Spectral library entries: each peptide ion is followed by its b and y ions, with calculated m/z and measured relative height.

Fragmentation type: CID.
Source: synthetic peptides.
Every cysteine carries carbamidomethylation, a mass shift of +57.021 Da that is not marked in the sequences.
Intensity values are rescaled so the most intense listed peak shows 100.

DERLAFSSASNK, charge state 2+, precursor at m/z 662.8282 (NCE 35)
245.077	4	b2
261.156	22	y2
297.148	1	y6++
348.188	35	y3
366.687	4	b6++
370.682	1	y7++
401.178	26	b3
410.203	2	b7++
419.225	17	y4
453.719	5	b8++
462.743	2	y9++
489.238	7	b9++
506.257	27	y5
514.262	18	b4
532.754	16	b10++
585.299	49	b5
589.775	3	b11++
593.289	44	y6
605.315	21	y11++
732.367	74	b6
740.357	38	y7
811.394	29	y8
819.400	43	b7
906.432	41	b8
924.479	36	y9
977.469	89	b9
1064.501	100	b10
1080.580	2	y10
1178.544	61	b11

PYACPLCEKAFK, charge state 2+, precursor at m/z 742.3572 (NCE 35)
261.123	13	b2
294.181	4	y2
332.160	17	b3
365.218	7	y3
391.697	1	y6++
448.239	1	y7++
492.191	26	b4
493.313	9	y4
496.765	11	y8++
560.252	1	b9++
576.781	7	y9++
589.244	2	b5
595.770	4	b10++
612.299	25	y10++
622.356	5	y5
669.305	6	b11++
693.831	11	y11++
702.328	7	b6
782.387	8	y6
862.359	2	b7
895.471	4	y7
991.401	7	b8
992.523	100	y8
1119.496	8	b9
1152.554	30	y9
1190.533	7	b10
1223.591	33	y10
1337.602	8	b11
1386.654	3	y11

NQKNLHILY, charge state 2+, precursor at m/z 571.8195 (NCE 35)
182.081	4	y1
243.109	14	b2
243.127	14	b4++
273.158	1	y4++
295.165	19	y2
368.198	18	b6++
371.204	2	b3
386.721	1	y6++
408.249	6	y3
424.741	64	b7++
450.769	4	y7++
481.283	100	b8++
485.247	2	b4
514.798	7	y8++
545.308	15	y4
598.331	8	b5
658.392	3	y5
735.390	21	b6
772.435	7	y6
848.474	34	b7
900.530	16	y7
961.558	2	b8
1028.589	1	y8

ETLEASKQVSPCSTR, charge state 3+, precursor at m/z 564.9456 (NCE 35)
175.119	1	y1
182.103	1	y3++
231.098	1	b2
262.118	1	y4++
276.167	1	y2
310.645	48	y5++
344.182	2	b3
354.161	23	y6++
363.199	5	y3
380.198	1	b7++
403.695	3	y7++
444.227	5	b8++
467.724	4	y8++
473.224	4	b4
493.761	14	b9++
523.229	15	y4
531.772	9	y9++
537.277	41	b10++
544.261	10	b5
575.288	17	y10++
585.804	1	b11++
610.806	27	y11++
620.282	100	y5
631.293	4	b6
665.819	1	b12++
675.328	17	y12++
707.314	43	y6
709.335	4	b13++
731.870	12	y13++
759.388	4	b7
759.859	4	b14++
782.393	2	y14++
806.383	6	y7
887.447	6	b8
934.441	1	y8
986.515	3	b9
1062.536	1	y9
1073.547	5	b10

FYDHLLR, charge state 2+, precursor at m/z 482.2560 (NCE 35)
175.119	7	y1
269.677	10	y4++
288.203	14	y2
311.139	11	b2
327.190	20	y5++
395.200	1	b6++
401.287	19	y3
408.722	30	y6++
426.166	11	b3
538.346	35	y4
563.225	5	b4
653.373	100	y5
676.309	9	b5
789.393	9	b6
816.436	11	y6

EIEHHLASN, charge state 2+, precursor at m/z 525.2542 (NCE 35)
220.093	43	y2
243.134	6	b2
291.130	21	y3
339.670	4	y6++
372.177	4	b3
380.193	5	b6++
404.191	19	y7++
404.214	19	y4
415.711	17	b7++
459.227	100	b8++
460.733	15	y8++
509.235	17	b4
541.273	10	y5
646.294	12	b5
678.332	18	y6
759.378	48	b6
807.374	23	y7
830.416	60	b7
917.448	9	b8
920.458	1	y8

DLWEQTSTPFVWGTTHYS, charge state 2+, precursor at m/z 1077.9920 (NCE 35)
406.172	3	y3
415.198	3	b3
507.220	3	y4
544.240	5	b4
549.256	1	y9++
608.267	3	y5
648.306	1	y11++
665.289	30	y6
672.299	4	b5
691.822	1	y12++
742.346	1	y13++
773.346	15	b6
806.376	2	y14++
851.368	59	y7
860.378	7	b7
950.437	12	y8
961.426	19	b8
963.936	10	y16++
1020.479	3	y17++
1025.471	13	b17++
1058.479	2	b9
1097.505	2	y9
1194.558	100	y10
1205.547	3	b10
1295.605	25	y11
1304.616	16	b11
1382.638	19	y12
1483.685	13	y13
1490.695	13	b12
1547.717	1	b13
1611.744	4	y14
1648.764	1	b14
1740.786	3	y15
1749.812	1	b15
1886.871	1	b16
1926.866	1	y16

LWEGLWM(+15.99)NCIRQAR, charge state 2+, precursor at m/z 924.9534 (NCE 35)
300.171	7	b2
374.215	8	y3
429.213	3	b3
459.240	2	y7++
486.235	6	b4
530.316	4	y4
532.758	1	y8++
599.319	12	b5
625.798	2	y9++
643.400	5	y5
682.340	4	y10++
710.850	100	y11++
738.350	2	b11++
775.372	8	y12++
785.398	12	b6
802.379	5	b12++
803.430	6	y6
837.898	6	b13++
868.411	12	y13++
917.473	26	y7
932.433	1	b7
1046.476	3	b8
1064.509	2	y8
1206.507	2	b9
1250.588	2	y9
1319.591	3	b10
1363.672	1	y10
1420.694	1	y11
1475.692	6	b11
1603.751	3	b12
1674.788	14	b13

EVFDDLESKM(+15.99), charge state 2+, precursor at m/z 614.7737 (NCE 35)
229.118	14	b2
294.148	20	y2
312.157	1	y5++
369.671	1	y6++
376.187	3	b3
381.180	100	y3
427.184	8	y7++
491.214	9	b4
500.718	82	y8++
510.223	88	y4
532.251	3	b9++
550.252	4	y9++
606.241	1	b5
623.307	30	y5
719.325	15	b6
738.334	42	y6
848.367	24	b7
853.361	45	y7
935.399	12	b8
1000.429	65	y8
1063.494	44	b9
1099.498	1	y9